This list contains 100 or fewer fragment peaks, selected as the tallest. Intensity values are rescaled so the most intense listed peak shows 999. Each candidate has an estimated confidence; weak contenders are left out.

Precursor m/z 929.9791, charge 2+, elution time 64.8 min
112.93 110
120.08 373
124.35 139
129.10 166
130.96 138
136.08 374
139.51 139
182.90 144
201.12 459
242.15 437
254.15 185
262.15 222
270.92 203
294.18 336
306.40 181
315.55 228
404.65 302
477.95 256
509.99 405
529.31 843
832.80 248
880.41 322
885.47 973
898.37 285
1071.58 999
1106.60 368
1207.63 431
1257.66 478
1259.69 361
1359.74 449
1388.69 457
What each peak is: 262.15 y(2) +SR, 529.31 y(5) +GPI, 885.47 y(8) +LQD, 1071.58 y(10) +SV, 1257.66 y(11) +W, 1388.69 y(12) +M, 201.12 a(2), 242.15 int LQ
Plausible peptides:
* EVLQMWSVLQDGPISR selected as M+1: probable
Modified residues: none
Molecular formula: C82H132N22O25S
Calculated mass: 1856.9455 Da
Order not fixed by the main ion series: E1-Q4, S7-V8, L9-D11, G12-I14, S15-R16

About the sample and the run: Origin (species): Homo sapiens. The peptides come from proteins digested with trypsin. Spectra were acquired by HCD fragmentation.